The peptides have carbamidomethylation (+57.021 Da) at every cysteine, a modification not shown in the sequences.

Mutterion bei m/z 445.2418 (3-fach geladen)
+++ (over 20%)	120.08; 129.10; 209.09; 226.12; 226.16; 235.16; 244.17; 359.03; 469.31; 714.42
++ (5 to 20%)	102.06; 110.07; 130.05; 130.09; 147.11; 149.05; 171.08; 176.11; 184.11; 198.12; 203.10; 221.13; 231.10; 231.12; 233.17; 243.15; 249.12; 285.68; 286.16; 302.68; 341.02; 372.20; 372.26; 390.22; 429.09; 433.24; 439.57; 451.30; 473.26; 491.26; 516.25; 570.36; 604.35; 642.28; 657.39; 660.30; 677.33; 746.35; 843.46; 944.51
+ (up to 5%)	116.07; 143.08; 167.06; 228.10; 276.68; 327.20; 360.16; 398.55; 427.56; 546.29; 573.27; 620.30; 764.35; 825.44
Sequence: NKFTEGSTPKPK
Match confidence: 0.99
Modifications: none
Molecular formula: C59H96N16O19
Theoretical neutral mass: 1332.7038 Da
Error: -0.1 ppm
Explained intensity: 73%
Bond coverage: 10 of 11
Taxon: Plasmodium falciparum
Marked peaks: y2 (244.17), y1-H2O (129.10), y4 (469.31), y2-H2O (226.16), immonium F (120.08), y7 (714.42), y4²⁺ (235.16), b2-NH3 (226.12), y5 (570.36), immonium E (102.06), y1 (147.11), internal-FT-CO (221.13), b2 (243.15), y8 (843.46), b3 (390.22), b4 (491.26), internal-FT (249.12), b4-H2O (473.26), b6 (677.33), y3 (372.26), y1-NH3 (130.09), internal-TE-CO (203.10), b7-H2O (746.35), y6 (657.39), y5²⁺ (285.68), y4-H2O (451.30), internal-TE (231.10), parent-NH3³⁺ (439.57), y9 (944.51), b3-H2O (372.20), b6-NH3 (660.30), b5 (620.30), y5-H2O²⁺ (276.68), b7 (764.35), internal-TPK (327.20), y10²⁺ (546.29), y8-H2O (825.44)

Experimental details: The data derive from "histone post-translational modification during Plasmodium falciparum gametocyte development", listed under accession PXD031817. The sample analysed here came from Plasmodium falciparum 3D7. The study characterizes histone post-translational modifications in Plasmodium falciparum gametocytes across development. Histones were extracted from early (day 4, stage II), middle (day 8, stage III-IV) and late (day 12, stage V) gametocytes and analysed by mass spectrometry. The sample: strain: 3D7; material: gametocytes; extract: acid-extracted histones, in-gel digest. Proteins were subjected to digestion with trypsin. Tandem mass spectra were obtained on Q Exactive Plus.